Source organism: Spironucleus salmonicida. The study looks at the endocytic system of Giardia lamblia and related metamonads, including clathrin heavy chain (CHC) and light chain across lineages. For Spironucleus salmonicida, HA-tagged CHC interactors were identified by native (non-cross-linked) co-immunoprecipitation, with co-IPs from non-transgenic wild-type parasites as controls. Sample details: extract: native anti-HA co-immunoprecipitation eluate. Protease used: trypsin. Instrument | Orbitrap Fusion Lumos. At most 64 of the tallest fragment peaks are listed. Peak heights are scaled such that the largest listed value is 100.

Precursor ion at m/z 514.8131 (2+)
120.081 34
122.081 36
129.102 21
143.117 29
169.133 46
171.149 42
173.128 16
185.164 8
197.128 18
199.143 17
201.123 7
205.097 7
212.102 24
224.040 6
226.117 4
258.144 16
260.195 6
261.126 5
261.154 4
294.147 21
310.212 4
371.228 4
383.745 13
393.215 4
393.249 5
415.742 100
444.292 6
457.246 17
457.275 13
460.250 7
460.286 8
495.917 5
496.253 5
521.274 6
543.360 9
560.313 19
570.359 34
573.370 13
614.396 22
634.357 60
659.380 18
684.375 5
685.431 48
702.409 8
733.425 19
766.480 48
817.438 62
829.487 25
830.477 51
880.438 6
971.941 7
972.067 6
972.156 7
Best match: VVPVLM[Oxidation]LNK
Probability: 0.99
Modified residues: oxidation on M6; Formula: C47H85N11O12S; Precursor error: +1.6 ppm; Intensity explained: 44%; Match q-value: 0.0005; Organism: Spironucleus salmonicida; Stretches of unproven order: M6-L7, N8-K9
Annotated peaks:
  129.102 y1-18
  171.149 a2
  199.143 b2
  261.154 y2
  310.212 int PVL
  383.745 y7-64^2+
  415.742 y7^2+
  457.246 int PVLM[Oxidation]
  457.275 y4-64
  521.274 y4
  570.359 y5-64
  634.357 y5
  684.375 int PVLM[Oxidation]LN
  733.425 y6
  766.480 y7-64
  830.477 y7
Further peaks fit a co-eluting peptide: SLGLVLANSR (2+), giving b2 201.123, b3 258.144, b4 371.228, y5 560.313, y6 659.380, y8 829.487